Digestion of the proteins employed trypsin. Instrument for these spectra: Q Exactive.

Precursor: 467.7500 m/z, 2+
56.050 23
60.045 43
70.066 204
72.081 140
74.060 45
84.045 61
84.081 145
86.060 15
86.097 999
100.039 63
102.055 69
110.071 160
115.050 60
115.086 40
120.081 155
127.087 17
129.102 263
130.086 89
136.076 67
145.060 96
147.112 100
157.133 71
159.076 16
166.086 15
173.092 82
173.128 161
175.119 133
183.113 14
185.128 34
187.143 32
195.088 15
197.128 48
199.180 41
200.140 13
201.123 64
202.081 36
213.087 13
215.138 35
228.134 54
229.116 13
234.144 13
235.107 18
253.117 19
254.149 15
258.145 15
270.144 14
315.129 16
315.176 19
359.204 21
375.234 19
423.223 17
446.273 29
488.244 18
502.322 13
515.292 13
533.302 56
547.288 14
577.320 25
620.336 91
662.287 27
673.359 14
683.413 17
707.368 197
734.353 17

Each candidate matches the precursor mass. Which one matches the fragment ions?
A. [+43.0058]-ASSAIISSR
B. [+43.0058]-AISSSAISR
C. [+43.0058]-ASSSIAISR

Best fit: B
The b and y ion matches total 4 for A, 9 for B and 6 for C.

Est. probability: 90%
Matched peaks: y1 at 175.119, y3 at 375.234, y4 at 446.273, y5 at 533.302, y6 at 620.336, y7 at 707.368, b1 at 115.050, b2 at 228.134, b7 at 673.359, y5-18 at 515.292, a2 at 200.140, imm(S) at 60.045, imm(L/I) at 86.097